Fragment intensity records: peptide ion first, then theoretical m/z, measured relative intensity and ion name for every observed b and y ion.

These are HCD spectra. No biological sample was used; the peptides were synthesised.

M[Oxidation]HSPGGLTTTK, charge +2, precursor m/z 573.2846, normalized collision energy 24
147.11 13 y1
248.16 8 y2
285.10 95 b2
372.13 67 b3
774.44 100 y8
861.47 94 y9
998.53 6 y10

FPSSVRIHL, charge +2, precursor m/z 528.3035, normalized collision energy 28
245.13 9 b2
269.16 4 y2
332.16 2 b3
406.24 7 y7^2+
419.19 1 b4
454.77 100 y8^2+
462.76 16 b8^2+
538.35 3 y4
637.41 3 y5
674.36 2 b6
724.45 11 y6
787.45 4 b7
811.48 52 y7
908.53 13 y8

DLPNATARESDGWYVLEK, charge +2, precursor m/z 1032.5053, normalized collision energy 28
147.11 18 y1
276.16 21 y2
389.24 43 y3
488.31 17 y4
651.37 15 y5
707.32 22 b13^2+
777.38 4 y13^2+
788.85 32 b14^2+
837.45 4 y6
838.39 16 b15^2+
894.47 35 y7
918.45 89 y16^2+
968.48 10 b9
974.99 100 y17^2+
1009.50 6 y8
1055.51 10 b10
1170.54 43 b11
1227.56 10 b12
1413.64 33 b13
1576.70 32 b14
1675.77 40 b15
1788.86 25 b16
1917.90 20 b17

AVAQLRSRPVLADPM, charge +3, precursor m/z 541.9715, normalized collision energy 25
150.06 2 y1
171.11 1 b2
247.11 25 y2
362.14 1 y3
441.77 1 b8^2+
539.83 1 b10^2+
596.37 1 b11^2+
631.89 7 b12^2+
689.40 100 b13^2+
691.88 1 y12^2+
727.40 4 y13^2+
737.93 12 b14^2+
776.94 1 y14^2+

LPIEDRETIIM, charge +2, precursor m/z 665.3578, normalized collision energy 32
150.06 33 y1
211.14 31 b2
263.14 50 y2
324.23 3 b3
477.75 63 b8^2+
534.29 30 b9^2+
590.83 4 b10^2+
608.82 14 y10^2+
724.40 4 b6
762.42 4 y6
877.44 16 y7
954.49 100 b8
1006.49 53 y8
1067.57 88 b9
1119.57 43 y9
1180.66 13 b10
1216.62 25 y10

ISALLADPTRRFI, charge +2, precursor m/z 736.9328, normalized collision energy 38
132.10 1 y1
201.12 8 b2
272.16 27 b3
279.17 1 y2
385.24 13 b4
395.24 100 y6^2+
435.27 4 y3
452.75 1 y7^2+
488.27 2 y8^2+
498.33 1 b5
544.81 3 y9^2+
569.37 1 b6
591.37 1 y4
597.85 3 b11^2+
601.36 2 y10^2+
636.87 2 y11^2+
671.39 2 b12^2+
680.39 32 y12^2+
684.39 2 b7
692.42 1 y5
789.47 15 y6
904.50 1 y7
975.54 2 y8
1038.59 1 b10
1088.62 2 y9
1201.71 1 y10
1272.74 1 y11
1359.77 1 y12